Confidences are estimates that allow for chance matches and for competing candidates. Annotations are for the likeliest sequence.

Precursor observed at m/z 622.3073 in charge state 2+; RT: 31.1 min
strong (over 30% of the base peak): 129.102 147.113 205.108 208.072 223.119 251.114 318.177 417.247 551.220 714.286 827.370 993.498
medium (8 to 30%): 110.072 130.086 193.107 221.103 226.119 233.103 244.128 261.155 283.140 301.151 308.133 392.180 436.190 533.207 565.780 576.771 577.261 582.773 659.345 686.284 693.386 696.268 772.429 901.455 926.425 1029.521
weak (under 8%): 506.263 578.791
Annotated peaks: {"147.113": "y1", "261.155": "y2", "318.177": "y3", "417.247": "y4", "693.386": "y6", "993.498": "y9", "565.780": "y10(2+)", "251.114": "b2", "308.133": "b3", "436.190": "b4", "551.220": "b5", "714.286": "b6", "827.370": "b7", "926.425": "b8", "129.102": "y1-H2O", "130.086": "y1-NH3", "244.128": "y2-NH3", "301.151": "y3-NH3", "233.103": "b2-H2O", "533.207": "b5-H2O", "696.268": "b6-H2O", "223.119": "a2", "686.284": "a6", "392.180": "internal-DYL", "110.072": "Imm-H"}
Hits:
* (+26.02)-SHGQDYLVGNK (prob. 0.90)
Modified residues: an acetaldehyde adduct on the N-terminus; Precursor mass error: +0.6 ppm; Share of listed intensity explained: 69%; Precursor neutral mass: 1242.600 Da

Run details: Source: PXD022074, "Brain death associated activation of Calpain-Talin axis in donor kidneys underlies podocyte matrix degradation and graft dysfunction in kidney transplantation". Source organism: Homo sapiens. Experimental condition: run type: fraction series; material: kidney cortex biopsy, pooled; fraction: gel slice 19. Digestion protease: trypsin. Spectra were acquired on Q Exactive HF.